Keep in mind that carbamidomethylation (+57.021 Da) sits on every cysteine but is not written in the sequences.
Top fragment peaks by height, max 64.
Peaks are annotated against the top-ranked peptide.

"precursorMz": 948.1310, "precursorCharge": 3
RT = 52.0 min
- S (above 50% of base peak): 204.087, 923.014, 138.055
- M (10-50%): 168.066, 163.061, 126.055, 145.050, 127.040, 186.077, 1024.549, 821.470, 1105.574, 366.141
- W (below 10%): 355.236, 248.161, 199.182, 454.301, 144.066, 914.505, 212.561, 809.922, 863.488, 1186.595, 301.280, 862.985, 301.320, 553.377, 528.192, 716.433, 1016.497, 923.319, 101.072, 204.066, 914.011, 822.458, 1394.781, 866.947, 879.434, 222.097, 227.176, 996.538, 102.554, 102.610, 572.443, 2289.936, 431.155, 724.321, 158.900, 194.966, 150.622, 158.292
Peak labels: 248.161 [y2+ +TK], 227.176 [b2+ +LL], 355.236 [b3+ +Q], 454.301 [b4+ +V], 553.377 [b5+ +V], 716.433 [b6+ +Y], 1394.781 [b12+], 199.182 [a2+], 138.055 [HexNAc fragment oxonium], 144.066 [HexNAc fragment oxonium], 168.066 [HexNAc-2H2O oxonium], 186.077 [HexNAc-H2O oxonium], 204.087 [HexNAc oxonium], 366.141 [HexHexNAc oxonium], 528.192 [Hex2HexNAc oxonium], 821.470 [Y0++], 923.014 [Y1++], 1024.549 [Y2++], 1105.574 [Y3++], 1186.595 [Y4++], 101.072 [immonium Q]
First choice: LLQVVYLHSNNITK plus an N-glycan near 1200 Da; its composition is open (0.90)

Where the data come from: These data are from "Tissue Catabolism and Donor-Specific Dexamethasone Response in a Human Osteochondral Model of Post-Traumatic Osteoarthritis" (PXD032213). This one is from Homo sapiens. Sample details: material: articular cartilage; clinical group: normal (Collins grade 0-1); treatment: no treatment; time: 21 days culture; medium: low-glucose phenol red-free DMEM. Cleaved with trypsin. Spectra from Q Exactive HF-X, fragmentation method HCD.